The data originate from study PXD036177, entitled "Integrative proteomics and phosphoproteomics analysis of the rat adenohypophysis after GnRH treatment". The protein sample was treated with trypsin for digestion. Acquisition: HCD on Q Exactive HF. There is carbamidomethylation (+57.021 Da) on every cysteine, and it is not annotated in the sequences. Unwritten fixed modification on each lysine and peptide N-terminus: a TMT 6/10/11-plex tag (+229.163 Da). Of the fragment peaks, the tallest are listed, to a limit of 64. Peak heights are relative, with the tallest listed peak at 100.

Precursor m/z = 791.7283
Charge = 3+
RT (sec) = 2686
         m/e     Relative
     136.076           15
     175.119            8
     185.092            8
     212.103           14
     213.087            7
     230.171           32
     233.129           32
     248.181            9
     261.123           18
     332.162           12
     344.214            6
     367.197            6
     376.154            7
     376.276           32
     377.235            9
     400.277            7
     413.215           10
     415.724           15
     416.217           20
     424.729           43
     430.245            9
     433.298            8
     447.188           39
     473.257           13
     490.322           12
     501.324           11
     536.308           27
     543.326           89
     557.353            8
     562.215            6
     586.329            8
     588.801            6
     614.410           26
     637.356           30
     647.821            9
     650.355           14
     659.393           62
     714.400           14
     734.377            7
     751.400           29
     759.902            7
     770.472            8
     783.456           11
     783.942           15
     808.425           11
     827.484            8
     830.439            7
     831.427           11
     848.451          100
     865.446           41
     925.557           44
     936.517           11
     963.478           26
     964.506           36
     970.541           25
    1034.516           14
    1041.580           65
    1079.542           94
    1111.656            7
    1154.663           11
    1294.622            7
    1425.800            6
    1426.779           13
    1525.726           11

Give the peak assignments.
376.276 y1
536.308 y2
637.356 y3
848.451 y5
424.729 y5++
963.478 y6
1034.516 y7
1294.622 y9
647.821 y9++
377.235 b1
490.322 b2
650.355 b3
751.400 b4
808.425 b5
865.446 b6
964.506 b7
1079.542 b8
1525.726 b12
734.377 y4-NH3
367.197 y4-H2O++
830.439 y5-H2O
831.427 y5-NH3
415.724 y5-H2O++
416.217 y5-NH3++
936.517 a7
185.092 int(DP-CO)
212.103 int(PN)
213.087 int(DP)
233.129 int(PY-CO)
261.123 int(PY)
332.162 int(PYA)
376.154 int(DPY)
447.188 int(DPYA)
136.076 Imm-Y
230.171 whole tag

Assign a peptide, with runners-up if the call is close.
1. FLCTGGVDPYADPNTCK: almost certain
Probably co-isolated: NELQLVDLPTGR/2 at m/z 792.45, with y1 175.119, y4 430.245, b2 473.257, y5 543.326, b4 714.400, b5 827.484, b7 1041.580, y10 1111.656, b8 1154.663